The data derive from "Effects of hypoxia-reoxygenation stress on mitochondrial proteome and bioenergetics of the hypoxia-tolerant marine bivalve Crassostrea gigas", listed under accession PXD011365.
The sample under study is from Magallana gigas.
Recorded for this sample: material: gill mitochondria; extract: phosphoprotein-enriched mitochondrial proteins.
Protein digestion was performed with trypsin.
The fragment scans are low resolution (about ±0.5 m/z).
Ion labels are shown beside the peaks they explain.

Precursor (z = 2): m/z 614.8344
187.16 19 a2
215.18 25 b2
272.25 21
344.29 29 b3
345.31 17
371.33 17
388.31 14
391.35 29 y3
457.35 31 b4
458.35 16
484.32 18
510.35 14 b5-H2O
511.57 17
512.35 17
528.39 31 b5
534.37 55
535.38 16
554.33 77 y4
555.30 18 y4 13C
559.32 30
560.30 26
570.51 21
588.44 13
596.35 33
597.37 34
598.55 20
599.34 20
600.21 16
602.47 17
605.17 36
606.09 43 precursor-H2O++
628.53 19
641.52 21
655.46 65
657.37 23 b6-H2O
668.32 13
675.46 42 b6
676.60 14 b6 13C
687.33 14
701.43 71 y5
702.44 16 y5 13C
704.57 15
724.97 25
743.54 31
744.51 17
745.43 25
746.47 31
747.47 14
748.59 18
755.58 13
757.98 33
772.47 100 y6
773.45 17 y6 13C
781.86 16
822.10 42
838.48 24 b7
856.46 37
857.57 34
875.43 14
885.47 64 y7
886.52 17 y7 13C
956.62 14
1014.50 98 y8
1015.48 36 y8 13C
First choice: TLEIAFYPFK
Probability correct: 99%
Modified residues: none
Chemical formula: C62H89N11O15
Monoisotopic mass: 1227.6540 Da
Mass error: +0.2 ppm
Share of listed intensity explained: 46%